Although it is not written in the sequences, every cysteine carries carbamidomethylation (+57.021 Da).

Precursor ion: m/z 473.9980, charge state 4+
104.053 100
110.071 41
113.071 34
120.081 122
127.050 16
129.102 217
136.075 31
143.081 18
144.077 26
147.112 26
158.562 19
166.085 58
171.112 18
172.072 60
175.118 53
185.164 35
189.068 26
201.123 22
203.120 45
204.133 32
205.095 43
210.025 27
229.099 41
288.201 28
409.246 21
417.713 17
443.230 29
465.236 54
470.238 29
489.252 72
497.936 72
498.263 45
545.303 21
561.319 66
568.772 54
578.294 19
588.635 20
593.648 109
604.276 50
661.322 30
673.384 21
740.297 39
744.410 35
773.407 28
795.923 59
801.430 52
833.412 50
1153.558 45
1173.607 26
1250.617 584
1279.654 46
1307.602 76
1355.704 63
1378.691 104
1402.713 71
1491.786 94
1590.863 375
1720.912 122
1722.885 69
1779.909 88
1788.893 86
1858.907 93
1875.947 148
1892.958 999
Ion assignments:
1892.958  parent
1250.617  y9
1590.863  y12
120.081  imm. F
593.648  y14+++
1378.691  y10
104.053  imm. M
1491.786  y11
489.252  y3
497.936  y11+++
172.072  b2
795.923  y12++
568.772  y8-NH3++
175.118  y1
604.276  y4
1153.558  y8
110.071  imm. H
144.077  a2
ID: NGMVLKPHFHKDWQR
ID confidence: almost certain, 99%
PTMs: none
Calculated monoisotopic mass: 1891.9628 Da
Intensity explained: 58%
Measured neutral mass: 1891.963 Da
Order not fixed by the main ion series: H8-K11, W13-Q14

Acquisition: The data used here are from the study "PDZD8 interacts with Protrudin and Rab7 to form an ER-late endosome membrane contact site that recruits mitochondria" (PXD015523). The sample was sourced from Homo sapiens. Conditions of this sample: strain: HCT116; material: cells; treatment: DSP crosslinking; extract: immunoprecipitation, on-bead tryptic digest. Enzymatic digestion was performed using trypsin. Instrument = Q Exactive Plus. Fragment m/z values are singly charged equivalents where a charge could be assigned, and as recorded otherwise.